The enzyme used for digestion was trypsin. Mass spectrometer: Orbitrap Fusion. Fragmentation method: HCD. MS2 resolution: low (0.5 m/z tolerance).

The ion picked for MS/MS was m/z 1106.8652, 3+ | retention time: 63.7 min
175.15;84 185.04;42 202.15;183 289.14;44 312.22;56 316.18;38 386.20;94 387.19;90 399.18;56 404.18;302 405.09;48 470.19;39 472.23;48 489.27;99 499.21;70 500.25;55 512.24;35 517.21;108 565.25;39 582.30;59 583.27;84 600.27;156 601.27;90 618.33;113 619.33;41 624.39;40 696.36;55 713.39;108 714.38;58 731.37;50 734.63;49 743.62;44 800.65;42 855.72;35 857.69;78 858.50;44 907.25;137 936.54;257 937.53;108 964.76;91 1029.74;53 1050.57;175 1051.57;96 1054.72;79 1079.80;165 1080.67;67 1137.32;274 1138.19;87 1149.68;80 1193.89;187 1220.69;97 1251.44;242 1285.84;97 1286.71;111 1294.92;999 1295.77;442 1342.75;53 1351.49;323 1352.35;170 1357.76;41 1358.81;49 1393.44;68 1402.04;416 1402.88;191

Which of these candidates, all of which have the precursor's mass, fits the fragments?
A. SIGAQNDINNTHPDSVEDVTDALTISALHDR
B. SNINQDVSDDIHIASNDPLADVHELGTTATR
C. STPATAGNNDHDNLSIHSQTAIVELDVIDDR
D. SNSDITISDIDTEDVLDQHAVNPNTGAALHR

Option D, SNSDITISDIDTEDVLDQHAVNPNTGAALHR. Matched b and y ion counts: 2 for A, 5 for B, 7 for C and 26 for D.

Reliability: very strong, 99%
Interpreted peaks: 1294.92 [y24^2+] | 1402.04 [y26^2+] | 1351.49 [y25^2+] | 404.18 [b4] | 1137.32 [y21^2+] | 936.54 [y9] | 1251.44 [y23^2+] | 1193.89 [y22^2+] | 202.15 [b2] | 1050.57 [y10] | 1079.80 [y20^2+] | 600.27 [b6-H2O] | 907.25 [y17^2+] | 618.33 [b6] | 937.53 [y9 isotope] | 713.39 [b7-H2O] | 517.21 [b5] | 489.27 [a5] | 1220.69 [y12] | 1285.84 [y24-H2O^2+] | 1051.57 [y10 isotope] | 386.20 [b4-H2O] | 964.76 [y18^2+] | 175.15 [y1] | 1149.68 [y11] | 499.21 [b5-H2O] | 312.22 [y2] | 696.36 [b13^2+] | 731.37 [b7] | 405.09 [b4 isotope] | 743.62 [y14^2+] | 289.14 [b3] | 185.04 [b2-NH3] | 619.33 [b6 isotope] | 1357.76 [y13] | 624.39 [y6]